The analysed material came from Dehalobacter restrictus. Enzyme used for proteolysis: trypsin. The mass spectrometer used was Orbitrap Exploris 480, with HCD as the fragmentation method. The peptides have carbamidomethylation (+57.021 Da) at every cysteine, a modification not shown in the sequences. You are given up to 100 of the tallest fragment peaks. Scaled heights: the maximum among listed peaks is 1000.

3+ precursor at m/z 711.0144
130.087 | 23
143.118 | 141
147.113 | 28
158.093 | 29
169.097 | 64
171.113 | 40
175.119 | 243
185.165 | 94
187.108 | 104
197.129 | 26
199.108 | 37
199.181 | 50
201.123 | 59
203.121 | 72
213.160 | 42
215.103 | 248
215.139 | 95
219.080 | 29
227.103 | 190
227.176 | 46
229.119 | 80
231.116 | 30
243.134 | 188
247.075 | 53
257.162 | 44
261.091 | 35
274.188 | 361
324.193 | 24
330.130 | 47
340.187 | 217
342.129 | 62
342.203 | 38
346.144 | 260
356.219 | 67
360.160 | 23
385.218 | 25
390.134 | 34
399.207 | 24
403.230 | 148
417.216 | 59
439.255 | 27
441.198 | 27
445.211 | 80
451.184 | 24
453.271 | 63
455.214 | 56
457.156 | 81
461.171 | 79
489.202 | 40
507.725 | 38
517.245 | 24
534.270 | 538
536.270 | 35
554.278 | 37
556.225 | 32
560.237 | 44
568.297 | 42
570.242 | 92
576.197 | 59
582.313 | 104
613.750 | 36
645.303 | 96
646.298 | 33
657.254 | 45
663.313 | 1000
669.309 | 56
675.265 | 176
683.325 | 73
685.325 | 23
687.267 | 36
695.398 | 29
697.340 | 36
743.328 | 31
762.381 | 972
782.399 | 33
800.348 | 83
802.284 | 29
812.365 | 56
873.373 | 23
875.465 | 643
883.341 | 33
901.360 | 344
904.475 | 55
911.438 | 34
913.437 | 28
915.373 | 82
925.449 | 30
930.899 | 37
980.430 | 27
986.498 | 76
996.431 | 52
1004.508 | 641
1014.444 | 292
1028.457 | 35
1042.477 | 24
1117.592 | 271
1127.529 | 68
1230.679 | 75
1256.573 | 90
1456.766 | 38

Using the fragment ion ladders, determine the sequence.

The precursor is at m/z 711.0144, its charge is 3+, and its neutral mass is 2130.021 Da.

Start at 19.018 (water plus a proton) and follow the y series from the C-terminus:
y1 175.119: +156.101 = R
y2 274.188: +99.069 = V
y3 403.230: +129.042 = E
y4 534.270: +131.040 = M
y5 663.313: +129.043 = E
y6 762.381: +99.068 = V
y7 875.465: +113.084 = L/I
y8 1004.508: +129.043 = E
y9 1117.592: +113.084 = L/I
y10 1230.679: +113.087 = L/I
y12 1456.766: +226.087 = tentatively E + P, order unknown
Final y -> MH+: 674.26 = a gap, not read here

b ions in order from the N-terminus, measured from a proton (1.007):
b2 215.103: +214.096 = tentatively D + V, order unknown
b3 346.144: +131.041 = M
b4 445.211: +99.067 = V
b5 560.237: +115.026 = D
b6 675.265: +115.028 = D
b8 901.360: +226.095 = tentatively E + P, order unknown
b9 1014.444: +113.084 = L/I
b10 1127.529: +113.085 = L/I
b11 1256.573: +129.044 = E

So far the sequence reads <214.096>MVDD<226.095>LLELVEMEVR, with masses in place of the unread parts. Any L could be I.

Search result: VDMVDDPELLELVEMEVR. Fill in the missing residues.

214.096 = VD (calculated 214.095)
226.095 = PE (calculated 226.095)
Its calculated mass is 2130.022 Da, and the precursor gives 2130.021.

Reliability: almost certain
Annotated peaks: 663.313 -> y5 | 762.381 -> y6 | 875.465 -> y7 | 1004.508 -> y8 | 534.270 -> y4 | 274.188 -> y2 | 901.360 -> b8 | 1014.444 -> b9 | 1117.592 -> y9 | 346.144 -> b3 | 215.103 -> b2 | 175.119 -> y1 | 340.187 -> int. PEL | 227.103 -> int. PE | 243.134 -> int. EL | 675.265 -> b6 | 403.230 -> y3 | 187.108 -> a2 | 582.313 -> int. PELLE | 645.303 -> y5-H2O | 215.139 -> int. EL-CO | 185.165 -> int. LV-CO | 1256.573 -> b11 | 457.156 -> int. DDPE | 445.211 -> b4 | 229.119 -> int. VE | 461.171 -> int. DMVD | 986.498 -> y8-H2O | 1230.679 -> y10 | 203.121 -> int. MV-CO | 1127.529 -> b10 | 356.219 -> int. ELL | 453.271 -> int. PELL | 342.129 -> int. DPE | 201.123 -> int. VE-CO | 417.216 -> a4 | 455.214 -> int. DPEL | 247.075 -> int. DM | 996.431 -> b9-H2O | 199.181 -> int. LL-CO | 330.130 -> int. VDD | 227.176 -> int. LL | 657.254 -> b6-H2O | 560.237 -> b5 | 257.162 -> y2-NH3 | 213.160 -> int. LV | 489.202 -> int. VEME | 342.203 -> int. ELV | 1456.766 -> y12 | 199.108 -> int. PE-CO | 261.091 -> int. EM | 390.134 -> int. EME | 231.116 -> int. MV | 158.093 -> y1-NH3 | 695.398 -> int. PELLEL | 219.080 -> int. DM-CO | 385.218 -> y3-H2O | 324.193 -> int. ELV-H2O | 517.245 -> y4-NH3 | 360.160 -> int. VEM